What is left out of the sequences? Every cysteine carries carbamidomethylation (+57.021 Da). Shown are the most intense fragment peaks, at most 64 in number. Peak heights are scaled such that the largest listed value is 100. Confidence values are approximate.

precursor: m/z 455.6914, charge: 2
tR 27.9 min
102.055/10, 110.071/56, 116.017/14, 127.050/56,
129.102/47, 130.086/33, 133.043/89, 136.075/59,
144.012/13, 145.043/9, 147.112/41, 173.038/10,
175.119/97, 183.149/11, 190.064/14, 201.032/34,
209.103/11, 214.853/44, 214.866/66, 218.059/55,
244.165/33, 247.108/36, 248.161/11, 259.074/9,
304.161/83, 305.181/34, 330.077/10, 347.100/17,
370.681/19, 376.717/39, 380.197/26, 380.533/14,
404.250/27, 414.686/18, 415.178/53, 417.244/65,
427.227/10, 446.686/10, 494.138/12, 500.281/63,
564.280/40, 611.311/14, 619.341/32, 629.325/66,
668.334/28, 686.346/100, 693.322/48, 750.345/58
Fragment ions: y1 = 175.119, y2 = 304.161, y3 = 417.244, y4 = 564.280, y5 = 693.322, y6 = 750.345, b2 = 218.059, b3 = 347.100, b4 = 494.138, y4-CH4SO = 500.281, y5-CH4SO = 629.325, y6-CH4SO = 686.346, a1 = 133.043, a2 = 190.064, prec-H2O^2 = 446.686, E immonium = 102.055
First choice: CGEM[Oxidation]IER - 0.99
Molecular formula: C34H59N11O14S2
Monoisotopic mass: 909.3684 Da
Precursor error: -0.2 ppm
Intensity explained: 47%
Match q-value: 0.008
Observed mass: 909.368 Da
Residues the ladder does not order: none

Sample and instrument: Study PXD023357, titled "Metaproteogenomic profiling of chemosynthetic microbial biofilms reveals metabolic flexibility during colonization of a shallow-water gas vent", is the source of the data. Cleaved with trypsin.